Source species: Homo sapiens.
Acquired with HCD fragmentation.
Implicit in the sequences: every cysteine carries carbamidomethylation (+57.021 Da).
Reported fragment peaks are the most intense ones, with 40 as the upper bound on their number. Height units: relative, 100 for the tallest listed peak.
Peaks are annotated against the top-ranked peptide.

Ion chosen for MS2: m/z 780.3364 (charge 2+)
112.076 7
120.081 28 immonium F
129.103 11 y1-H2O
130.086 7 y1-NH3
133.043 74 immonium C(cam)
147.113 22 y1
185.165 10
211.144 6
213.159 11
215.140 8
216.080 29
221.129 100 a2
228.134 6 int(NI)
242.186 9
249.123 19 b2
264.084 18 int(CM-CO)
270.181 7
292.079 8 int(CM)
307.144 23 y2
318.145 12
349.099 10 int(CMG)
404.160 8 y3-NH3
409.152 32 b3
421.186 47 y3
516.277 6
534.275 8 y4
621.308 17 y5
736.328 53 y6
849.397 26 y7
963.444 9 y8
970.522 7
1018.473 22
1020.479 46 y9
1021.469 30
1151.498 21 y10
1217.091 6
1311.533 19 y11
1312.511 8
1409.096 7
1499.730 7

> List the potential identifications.
TFCMGNIDSINCK
Confidence: 0.99

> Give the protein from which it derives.
Serpin B5 (SERPINB5, P36952), residues 203 to 215.

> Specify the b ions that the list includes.
b2 and b3.

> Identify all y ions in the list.
y1, y2, y3, y4, y5, y6, y7, y8, y9, y10 and y11.